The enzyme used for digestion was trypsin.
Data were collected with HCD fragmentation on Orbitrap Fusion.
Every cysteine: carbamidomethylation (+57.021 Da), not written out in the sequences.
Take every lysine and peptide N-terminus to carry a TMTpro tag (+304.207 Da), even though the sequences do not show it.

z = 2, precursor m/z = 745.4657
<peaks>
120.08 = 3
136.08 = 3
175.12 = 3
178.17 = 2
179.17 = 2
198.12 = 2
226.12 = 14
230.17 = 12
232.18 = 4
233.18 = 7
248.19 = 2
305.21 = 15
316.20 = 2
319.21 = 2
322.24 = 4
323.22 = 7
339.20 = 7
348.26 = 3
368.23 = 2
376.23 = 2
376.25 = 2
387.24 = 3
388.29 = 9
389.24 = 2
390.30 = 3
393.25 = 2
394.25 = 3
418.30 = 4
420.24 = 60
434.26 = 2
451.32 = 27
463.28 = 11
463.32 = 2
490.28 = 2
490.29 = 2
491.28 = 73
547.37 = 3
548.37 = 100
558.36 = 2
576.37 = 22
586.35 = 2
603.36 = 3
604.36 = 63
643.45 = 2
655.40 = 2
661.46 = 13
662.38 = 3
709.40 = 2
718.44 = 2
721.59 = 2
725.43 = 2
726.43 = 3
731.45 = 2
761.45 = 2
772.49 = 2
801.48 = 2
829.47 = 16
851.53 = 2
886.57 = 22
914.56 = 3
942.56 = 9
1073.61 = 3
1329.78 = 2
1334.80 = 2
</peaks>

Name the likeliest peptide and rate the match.
1) DALPQLPK: confident

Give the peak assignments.
m/z 548.37: y2
m/z 491.28: b2
m/z 604.36: b3
m/z 420.24: b1
m/z 451.32: y1
m/z 576.37: a3
m/z 886.57: y5
m/z 829.47: b5
m/z 305.21: whole tag
m/z 226.12: internal PQ
m/z 661.46: y3
m/z 463.28: a2
m/z 942.56: b6
m/z 339.20: internal LPQ
m/z 914.56: a6
m/z 643.45: y3-H2O
m/z 198.12: internal PQ-CO
m/z 801.48: a5
m/z 772.49: y4-NH3
m/z 586.35: b3-H2O

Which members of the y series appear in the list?
y1, y2, y3 and y5.